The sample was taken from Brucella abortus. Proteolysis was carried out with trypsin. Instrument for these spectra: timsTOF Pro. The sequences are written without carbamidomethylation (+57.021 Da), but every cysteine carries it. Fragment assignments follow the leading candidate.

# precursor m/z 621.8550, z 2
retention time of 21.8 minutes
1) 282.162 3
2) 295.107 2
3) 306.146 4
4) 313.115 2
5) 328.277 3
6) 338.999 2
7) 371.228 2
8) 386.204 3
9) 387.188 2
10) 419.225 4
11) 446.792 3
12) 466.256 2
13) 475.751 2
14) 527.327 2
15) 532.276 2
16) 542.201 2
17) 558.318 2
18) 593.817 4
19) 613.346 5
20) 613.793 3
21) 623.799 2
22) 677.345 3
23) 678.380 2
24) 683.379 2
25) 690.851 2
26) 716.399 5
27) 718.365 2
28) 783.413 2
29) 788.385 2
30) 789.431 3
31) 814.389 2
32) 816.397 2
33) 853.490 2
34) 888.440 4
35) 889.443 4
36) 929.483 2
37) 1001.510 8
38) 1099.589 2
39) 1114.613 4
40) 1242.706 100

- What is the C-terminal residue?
  Lysine (K)

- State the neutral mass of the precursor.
  Applying (m/z − 1.00728) × 2 yields 1241.695 Da.

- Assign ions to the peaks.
  y3-H2O at 386.204, y3-NH3 at 387.188, b5 at 527.327, y4 at 532.276, p-NH3^2 at 613.346, y6 at 716.399, y7-NH3 at 814.389, y8 at 888.440, y9 at 1001.510, y10 at 1114.613, p at 1242.706

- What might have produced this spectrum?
  KLLGDLAQQEK
Assignment confidence: near certain

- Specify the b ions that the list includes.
  b5.

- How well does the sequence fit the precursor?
  The calculated m/z comes out at 621.8563, for an error of -2.0 ppm.

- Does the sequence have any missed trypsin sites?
  Missed cleavages: 1; C-terminal to K1.

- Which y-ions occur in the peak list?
  y4, y6, y8, y9 and y10.